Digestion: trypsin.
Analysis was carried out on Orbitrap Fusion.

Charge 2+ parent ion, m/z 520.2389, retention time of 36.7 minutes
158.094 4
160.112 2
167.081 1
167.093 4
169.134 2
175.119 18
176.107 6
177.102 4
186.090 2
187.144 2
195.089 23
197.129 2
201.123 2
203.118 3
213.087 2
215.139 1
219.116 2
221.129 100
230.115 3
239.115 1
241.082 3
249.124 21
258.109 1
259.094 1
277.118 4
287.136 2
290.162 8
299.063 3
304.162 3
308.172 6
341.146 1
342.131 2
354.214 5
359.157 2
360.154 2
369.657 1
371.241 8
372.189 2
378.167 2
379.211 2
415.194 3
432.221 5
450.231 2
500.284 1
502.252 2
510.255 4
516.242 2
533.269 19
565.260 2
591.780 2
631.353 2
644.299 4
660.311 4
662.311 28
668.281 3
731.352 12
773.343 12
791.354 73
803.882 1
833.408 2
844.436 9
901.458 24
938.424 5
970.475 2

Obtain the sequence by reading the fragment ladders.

The precursor's neutral mass is 1038.463 Da, given m/z 520.2389 and charge 2+.

The y series is read from the C-terminus and starts from water plus a proton (19.018):
y1 175.119: +156.101 = R
y2 304.162: +129.043 = E
y3 432.221: +128.059 = Q
y4 533.269: +101.048 = T
y5 662.311: +129.042 = E
y6 791.354: +129.043 = E
y7 938.424: +147.070 = F
MH+ exceeds the last y ion by 101.05, corresponding to T

b series read N-terminus first; origin at a proton (1.007):
b2 249.124: +248.117 = a gap that fits F + T (order open)
b3 378.167: +129.043 = E

The match is TFEETQER (calculated mass 1038.462 Da).

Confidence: 0.99
Explained peaks:
| m/z | ion |
|---|---|
| 221.129 | a(2) |
| 791.354 | y(6) |
| 662.311 | y(5) |
| 249.124 | b(2) |
| 533.269 | y(4) |
| 175.119 | y(1) |
| 773.343 | y(6)-H2O |
| 938.424 | y(7) |
| 432.221 | y(3) |
| 644.299 | y(5)-H2O |
| 158.094 | y(1)-NH3 |
| 277.118 | internal-FE |
| 241.082 | internal-EE-H2O |
| 304.162 | y(2) |
| 415.194 | y(3)-NH3 |
| 230.115 | internal-TQ |
| 287.136 | y(2)-NH3 |
| 516.242 | y(4)-NH3 |
| 378.167 | b(3) |
| 360.154 | b(3)-H2O |
| 359.157 | internal-ETQ |
| 259.094 | internal-EE |
| 341.146 | internal-ETQ-H2O |
| 258.109 | internal-QE |